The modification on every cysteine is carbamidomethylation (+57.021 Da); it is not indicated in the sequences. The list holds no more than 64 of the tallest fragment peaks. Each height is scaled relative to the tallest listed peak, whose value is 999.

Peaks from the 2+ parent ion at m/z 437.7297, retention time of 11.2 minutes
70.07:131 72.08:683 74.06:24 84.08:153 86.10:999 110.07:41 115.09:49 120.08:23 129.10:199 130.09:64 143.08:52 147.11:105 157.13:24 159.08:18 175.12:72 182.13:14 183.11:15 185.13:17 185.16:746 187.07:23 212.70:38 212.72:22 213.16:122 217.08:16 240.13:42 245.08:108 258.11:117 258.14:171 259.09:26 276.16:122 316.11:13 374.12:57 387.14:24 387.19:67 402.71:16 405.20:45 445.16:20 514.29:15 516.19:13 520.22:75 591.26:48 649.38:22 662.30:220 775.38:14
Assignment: VLAADEEK
Match confidence: 50%
Other possibilities: VIAADEEK, 50%
What each peak is, taking the likeliest candidate:
imm L/I	86.10
a2+	185.16
imm V	72.08
y6+	662.30
y1-H2O+	129.10
y2-H2O+	258.14
imm K-NH3	84.08
y2+	276.16
b2+	213.16
int. AAD	258.11
int. DE	245.08
y1+	147.11
y4+	520.22
y3-H2O+	387.19
y1-NH3+	130.09
int. DEE	374.12
int. AA	143.08
int. AA-CO	115.09
y5+	591.26
y3+	405.20
int. EE	259.09
int. LA-CO	157.13
int. AD	187.07
int. ADEE	445.16
int. AD-CO	159.08
int. LA	185.13
int. DE-CO	217.08
y7+	775.38
int. ADE	316.11

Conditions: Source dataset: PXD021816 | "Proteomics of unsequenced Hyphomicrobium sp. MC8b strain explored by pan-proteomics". The sample is from Hyphomicrobium sp. MC8b. Differential label-free shotgun proteomics of the unsequenced dichloromethane-degrading bacterium Hyphomicrobium sp. MC8b grown with dichloromethane or methanol as sole carbon source (five biological replicates each in the study), searched against a pan-proteome database of 13 Hyphomicrobium genomes. The aim was to identify proteins needed for dichloromethane degradation, notably the DcmA dehalogenase. Cell pellets lysed in LDS buffer with bead beating; short SDS-PAGE, single gel band in-gel trypsin digestion; nanoLC C18 90-min gradient on Q Exactive HF, Top20 data-dependent HCD, label-free quantification. Sample details: strain: MC8b; material: cells; medium: mineral minimal medium; time: exponential phase; genome: PRJEB40967. The digest was prepared with trypsin. Acquisition was done on Q Exactive HF.